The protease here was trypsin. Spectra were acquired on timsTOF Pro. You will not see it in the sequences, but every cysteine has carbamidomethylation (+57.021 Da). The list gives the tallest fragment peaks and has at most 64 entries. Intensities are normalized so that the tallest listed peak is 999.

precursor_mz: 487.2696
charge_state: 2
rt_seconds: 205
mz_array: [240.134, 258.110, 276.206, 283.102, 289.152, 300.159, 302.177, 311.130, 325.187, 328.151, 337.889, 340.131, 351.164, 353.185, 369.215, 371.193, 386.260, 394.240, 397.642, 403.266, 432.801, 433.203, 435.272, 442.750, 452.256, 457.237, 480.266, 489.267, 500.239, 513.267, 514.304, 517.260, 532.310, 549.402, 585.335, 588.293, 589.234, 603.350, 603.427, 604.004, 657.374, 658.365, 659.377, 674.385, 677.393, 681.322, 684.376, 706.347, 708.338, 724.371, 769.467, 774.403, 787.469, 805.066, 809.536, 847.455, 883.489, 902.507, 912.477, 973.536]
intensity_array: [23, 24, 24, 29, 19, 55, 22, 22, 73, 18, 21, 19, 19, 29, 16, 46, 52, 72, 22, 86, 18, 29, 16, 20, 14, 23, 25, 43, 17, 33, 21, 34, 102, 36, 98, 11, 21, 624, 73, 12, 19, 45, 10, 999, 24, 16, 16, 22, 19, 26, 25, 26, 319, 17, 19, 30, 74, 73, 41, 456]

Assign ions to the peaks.
- y3 +QKK, 403.266
- y4 +E, 532.310
- y5 +A, 603.350
- y5(2+), 302.177
- y6 +A, 674.385
- y7 +L, 787.469
- y7(2+), 394.240
- y8 +D, 902.507
- b3 +ADL, 300.159
- b4 +A, 371.193
- y4-H2O, 514.304
- y5-H2O, 585.335
- y7-H2O, 769.467
- y8-H2O(2+), 442.750
- b4-H2O, 353.185
- b7-H2O, 681.322
- prec, 973.536
- internal EQ, 258.110

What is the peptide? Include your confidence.
ADLAAEQKK
Certainty: 0.99

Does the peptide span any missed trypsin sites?
Number missed: 1, directly after K8.

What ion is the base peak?
m/z 674.385: y6, the last 6 residues (AAEQKK), charge 1+.